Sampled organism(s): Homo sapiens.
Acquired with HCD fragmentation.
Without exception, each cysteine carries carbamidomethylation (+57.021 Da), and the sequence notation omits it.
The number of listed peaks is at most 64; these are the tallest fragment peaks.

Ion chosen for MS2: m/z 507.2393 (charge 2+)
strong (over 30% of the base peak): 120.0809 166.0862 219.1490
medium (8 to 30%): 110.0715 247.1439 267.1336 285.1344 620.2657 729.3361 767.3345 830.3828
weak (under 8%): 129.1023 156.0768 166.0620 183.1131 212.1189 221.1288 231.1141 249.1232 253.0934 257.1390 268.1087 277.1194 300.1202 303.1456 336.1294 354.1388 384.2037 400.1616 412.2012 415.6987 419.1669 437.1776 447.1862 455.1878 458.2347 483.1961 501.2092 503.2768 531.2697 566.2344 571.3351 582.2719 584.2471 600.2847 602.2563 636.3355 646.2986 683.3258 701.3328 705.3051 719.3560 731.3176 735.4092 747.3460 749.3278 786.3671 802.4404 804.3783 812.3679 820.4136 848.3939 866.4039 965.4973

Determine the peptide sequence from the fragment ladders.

A neutral mass of 1012.464 Da follows from the precursor at m/z 507.2393 with charge 2+.

We read the y series from the C-terminus, starting from water plus a proton (19.018):
y1 166.0862: +147.0684 = F
y2 267.1336: +101.0474 = T
y? 620.2657: +353.1321 = unidentified residues
y? 767.3345: +147.0688 = F
y? 866.4039: +99.0694 = V
Step from the final y ion to the whole peptide (MH+): 147.07 = F

b series (read from the N-terminus; start 1.007, a proton):
b2 247.1439: +246.1366 = possibly F + V
b4 531.2697: +284.1258 = possibly F + H
b5 646.2986: +115.0289 = a gap consistent with D
b6 747.3460: +101.0474 = T
b7 848.3939: +101.0479 = T
Subtract the last b ion from the whole peptide (MH+, less water): 147.07 = F

b 531.2697 plus y 620.2657 differs from the neutral mass plus two protons by 137.06 = H

So far the sequence reads FVFH{115.0289}TTF, with masses in place of the unread parts.

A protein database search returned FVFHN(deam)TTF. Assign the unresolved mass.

115.0289: N(deam), 115.027 by calculation
Total: 1012.465 Da calculated, 1012.464 Da from the precursor.

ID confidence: firm
Fragment ions: immonium H at 110.0715; immonium F at 120.0809; y1 at 166.0862; a2 at 219.1490; b2 at 247.1439; y2-H2O at 249.1232; int. HN(deam) at 253.0934; int. FH-CO at 257.1390; y2 at 267.1336; int. FH at 285.1344; int. HN(deam)T-H2O at 336.1294; int. HN(deam)T at 354.1388; int. VFH at 384.2037; int. FHN(deam) at 400.1616; b7-H2O^2 at 415.6987; int. HN(deam)TT at 455.1878; int. FHN(deam)T at 501.2092; a4 at 503.2768; b4 at 531.2697; y5-H2O at 602.2563; y5 at 620.2657; b5 at 646.2986; b6-H2O at 729.3361; b6 at 747.3460; y6-H2O at 749.3278; y6 at 767.3345; b7-H2O at 830.3828; b7 at 848.3939; y7 at 866.4039